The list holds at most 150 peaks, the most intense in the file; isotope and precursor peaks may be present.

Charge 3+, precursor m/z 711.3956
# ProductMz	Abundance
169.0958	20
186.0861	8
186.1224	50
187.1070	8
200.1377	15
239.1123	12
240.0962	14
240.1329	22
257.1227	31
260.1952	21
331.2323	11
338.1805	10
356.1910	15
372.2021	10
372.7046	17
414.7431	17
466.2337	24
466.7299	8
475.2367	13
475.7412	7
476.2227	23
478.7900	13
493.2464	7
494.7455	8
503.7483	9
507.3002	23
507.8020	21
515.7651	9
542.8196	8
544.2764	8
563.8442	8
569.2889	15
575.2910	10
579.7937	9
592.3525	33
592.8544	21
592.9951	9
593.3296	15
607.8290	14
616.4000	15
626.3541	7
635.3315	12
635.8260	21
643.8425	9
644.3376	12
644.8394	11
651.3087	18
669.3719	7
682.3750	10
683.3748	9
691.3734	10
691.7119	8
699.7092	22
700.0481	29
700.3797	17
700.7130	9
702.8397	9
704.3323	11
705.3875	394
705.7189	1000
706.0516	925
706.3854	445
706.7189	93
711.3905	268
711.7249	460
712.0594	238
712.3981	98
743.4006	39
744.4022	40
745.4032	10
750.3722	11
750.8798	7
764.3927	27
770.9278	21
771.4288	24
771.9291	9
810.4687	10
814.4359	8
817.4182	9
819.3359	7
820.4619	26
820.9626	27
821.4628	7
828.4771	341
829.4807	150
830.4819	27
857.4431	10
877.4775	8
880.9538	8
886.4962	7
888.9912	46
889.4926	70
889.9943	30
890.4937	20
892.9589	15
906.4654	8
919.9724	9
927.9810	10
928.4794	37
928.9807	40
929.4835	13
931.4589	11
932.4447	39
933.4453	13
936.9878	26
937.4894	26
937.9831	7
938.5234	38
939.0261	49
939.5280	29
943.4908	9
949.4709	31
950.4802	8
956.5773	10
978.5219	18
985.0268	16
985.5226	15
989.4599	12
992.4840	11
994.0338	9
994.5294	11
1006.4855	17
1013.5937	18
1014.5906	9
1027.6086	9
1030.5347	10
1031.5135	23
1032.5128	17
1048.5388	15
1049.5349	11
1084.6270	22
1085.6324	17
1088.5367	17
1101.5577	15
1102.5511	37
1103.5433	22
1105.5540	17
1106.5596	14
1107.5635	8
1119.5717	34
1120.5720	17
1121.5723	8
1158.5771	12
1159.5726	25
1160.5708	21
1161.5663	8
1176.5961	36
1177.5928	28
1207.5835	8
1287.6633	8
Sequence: QQVHVELDVAK(cam)PDLTAALK - favoured
Matched peaks:
* 239.1123 = b2-H2O
* 240.0962 = b2-NH3
* 257.1227 = b2
* 260.1952 = y2
* 331.2323 = y3
* 338.1805 = b3-H2O
* 356.1910 = b3
* 414.7431 = y8++
* 466.2337 = b8-H2O++
* 475.2367 = b8++
* 475.7412 = b8++ isotope
* 476.2227 = b4-NH3
* 493.2464 = b4
* 507.3002 = y9++
* 507.8020 = y9++ isotope
* 515.7651 = b9-H2O++
* 542.8196 = y10++
* 569.2889 = int. PDLTAA
* 575.2910 = b5-NH3
* 592.3525 = y11++
* 592.8544 = y11++ isotope
* 592.9951 = y16+++
* 593.3296 = y16+++ isotope
* 616.4000 = y6
* 643.8425 = b11-H2O++
* 644.3376 = b11-NH3++
* 644.8394 = b11-NH3++ isotope
* 704.3323 = b6-NH3
* 705.3875 = prec-H2O+++
* 705.7189 = prec-NH3+++
* 706.0516 = prec-NH3+++ isotope
* 706.3854 = prec-NH3+++ 2nd isotope
* 706.7189 = prec-NH3+++ 3rd isotope
* 711.3905 = prec+++
* 711.7249 = prec+++ isotope
* 712.0594 = prec+++ 2nd isotope
* 712.3981 = prec+++ 3rd isotope
* 750.3722 = b13-NH3++
* 750.8798 = b13-NH3++ isotope
* 770.9278 = y14++
* 771.4288 = y14++ isotope
* 771.9291 = y14++ 2nd isotope
* 810.4687 = y8-H2O
* 817.4182 = b7-NH3
* 820.4619 = y15++
* 820.9626 = y15++ isotope
* 821.4628 = y15++ 2nd isotope
* 828.4771 = y8
* 829.4807 = y8 isotope
* 830.4819 = y8 2nd isotope
* 857.4431 = b15-NH3++
* 888.9912 = y16++
* 889.4926 = y16++ isotope
* 889.9943 = y16++ 2nd isotope
* 890.4937 = y16++ 3rd isotope
* 892.9589 = b16-NH3++
* 927.9810 = b17-H2O++
* 928.4794 = b17-NH3++
* 928.9807 = b17-NH3++ isotope
* 929.4835 = b17-NH3++ 2nd isotope
* 931.4589 = b8-H2O
* 932.4447 = b8-NH3
* 933.4453 = b8-NH3 isotope
* 936.9878 = b17++
* 937.4894 = b17++ isotope
* 937.9831 = b17++ 2nd isotope
* 938.5234 = y17++
* 939.0261 = y17++ isotope
* 939.5280 = y17++ 2nd isotope
* 949.4709 = b8
* 950.4802 = b8 isotope
* 994.0338 = y18-NH3++
* 994.5294 = y18-NH3++ isotope
* 1013.5937 = y9
* 1014.5906 = y9 isotope
* 1030.5347 = b9-H2O
* 1031.5135 = b9-NH3
* 1032.5128 = b9-NH3 isotope
* 1048.5388 = b9
* 1049.5349 = b9 isotope
* 1084.6270 = y10
* 1085.6324 = y10 isotope
* 1101.5577 = b10-H2O
* 1102.5511 = b10-NH3
* 1119.5717 = b10
* 1120.5720 = b10 isotope
* 1121.5723 = b10 2nd isotope
* 1287.6633 = b11-NH3

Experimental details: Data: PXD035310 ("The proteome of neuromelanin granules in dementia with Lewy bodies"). Biological source: Homo sapiens. Peptides were generated by digestion with trypsin. Precursors were fragmented using HCD; instrument: Orbitrap Fusion Lumos.